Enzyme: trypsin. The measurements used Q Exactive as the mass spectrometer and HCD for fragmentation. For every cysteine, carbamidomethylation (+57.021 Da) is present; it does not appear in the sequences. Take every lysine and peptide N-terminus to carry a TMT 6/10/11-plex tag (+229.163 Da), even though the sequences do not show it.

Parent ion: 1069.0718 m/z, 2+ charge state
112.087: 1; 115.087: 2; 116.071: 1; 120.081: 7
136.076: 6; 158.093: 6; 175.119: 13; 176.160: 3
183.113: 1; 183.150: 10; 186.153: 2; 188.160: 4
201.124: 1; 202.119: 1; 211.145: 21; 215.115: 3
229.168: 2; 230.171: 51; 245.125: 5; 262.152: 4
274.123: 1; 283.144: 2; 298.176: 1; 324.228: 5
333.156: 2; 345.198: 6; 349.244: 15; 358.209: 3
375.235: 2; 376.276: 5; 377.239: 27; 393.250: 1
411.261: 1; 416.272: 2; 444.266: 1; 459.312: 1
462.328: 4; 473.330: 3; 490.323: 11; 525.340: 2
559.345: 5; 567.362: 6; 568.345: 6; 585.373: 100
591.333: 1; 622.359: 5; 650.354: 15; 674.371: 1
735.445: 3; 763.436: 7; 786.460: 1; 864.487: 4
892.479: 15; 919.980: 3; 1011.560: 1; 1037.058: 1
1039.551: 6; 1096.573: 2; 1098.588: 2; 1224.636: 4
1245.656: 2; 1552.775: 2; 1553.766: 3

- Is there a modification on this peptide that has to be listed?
  No reportable modification.

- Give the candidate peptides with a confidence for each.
  FLCLEFGQVNDPLISR, probability 0.99

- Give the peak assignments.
  112.087 = R-NH3 immonium, 120.081 = F immonium, 158.093 = y1-NH3+, 175.119 = y1+, 183.113 = int(IS-H2O), 183.150 = int(PL-CO), 201.124 = int(IS), 211.145 = int(PL), 230.171 = cleaved tag, 245.125 = y2-NH3+, 262.152 = y2+, 274.123 = int(LC), 324.228 = int(PLI), 333.156 = int(FGQ), 349.244 = a1+, 358.209 = y3-NH3+, 375.235 = y3+, 377.239 = b1+, 411.261 = int(PLIS), 462.328 = a2+, 490.323 = b2+, 567.362 = y5-H2O+, 568.345 = y5-NH3+, 585.373 = y5+, 622.359 = a3+, 650.354 = b3+, 735.445 = a4+, 763.436 = b4+, 864.487 = a5+, 892.479 = b5+, 1011.560 = a6+, 1039.551 = b6+, 1096.573 = b7+, 1098.588 = y10+, 1224.636 = b8+, 1245.656 = y11+, 1552.775 = b11+, 1553.766 = b11+ isotope

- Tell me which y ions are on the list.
  y1, y2, y3, y5, y10 and y11.

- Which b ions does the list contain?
  b1, b2, b3, b4, b5, b6, b7, b8 and b11.